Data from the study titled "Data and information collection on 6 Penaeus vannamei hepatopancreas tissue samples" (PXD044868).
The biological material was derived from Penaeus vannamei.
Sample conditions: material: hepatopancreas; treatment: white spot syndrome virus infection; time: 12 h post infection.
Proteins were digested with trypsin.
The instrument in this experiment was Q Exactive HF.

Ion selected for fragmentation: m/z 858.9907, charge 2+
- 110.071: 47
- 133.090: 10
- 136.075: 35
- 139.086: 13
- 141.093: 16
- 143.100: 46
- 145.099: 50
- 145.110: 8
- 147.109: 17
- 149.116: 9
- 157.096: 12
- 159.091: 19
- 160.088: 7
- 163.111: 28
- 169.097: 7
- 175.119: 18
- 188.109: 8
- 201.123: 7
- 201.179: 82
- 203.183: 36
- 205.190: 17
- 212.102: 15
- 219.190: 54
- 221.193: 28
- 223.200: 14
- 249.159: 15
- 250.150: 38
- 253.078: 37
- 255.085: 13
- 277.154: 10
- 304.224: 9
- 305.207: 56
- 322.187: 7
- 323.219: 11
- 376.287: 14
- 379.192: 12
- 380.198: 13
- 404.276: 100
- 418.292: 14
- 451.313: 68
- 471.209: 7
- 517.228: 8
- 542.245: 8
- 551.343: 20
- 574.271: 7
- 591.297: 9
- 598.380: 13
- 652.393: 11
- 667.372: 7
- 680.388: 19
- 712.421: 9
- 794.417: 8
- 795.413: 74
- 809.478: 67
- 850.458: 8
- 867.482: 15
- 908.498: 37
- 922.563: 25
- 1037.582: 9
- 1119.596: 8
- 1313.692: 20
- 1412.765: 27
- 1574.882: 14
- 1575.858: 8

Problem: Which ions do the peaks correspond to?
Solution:
m/z 451.313: y(1) +K[iTRAQ8plex]
m/z 598.380: y(2) +F
m/z 712.421: y(3) +N
m/z 809.478: y(4) +P
m/z 922.563: y(5) +L
m/z 1037.582: y(6) +D
m/z 1313.692: y(8) +FE
m/z 404.276: b(1) +[iTRAQ8plex]-V
m/z 551.343: b(2) +F
m/z 680.388: b(3) +E
m/z 795.413: b(4) +D
m/z 908.498: b(5) +L
m/z 1119.596: b(7) +PN
m/z 376.287: a(1)
m/z 652.393: a(3)
m/z 850.458: parent-NH3^2+

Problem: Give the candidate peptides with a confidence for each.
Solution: [iTRAQ8plex]-VFEDLPNFK[iTRAQ8plex] (confidence 0.99)

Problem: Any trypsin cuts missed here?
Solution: No, none.

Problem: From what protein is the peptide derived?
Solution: Hemocyanin V4 (A0A0G2YAK1), residues 654 to 662; it is shared, with other genes numbering 9.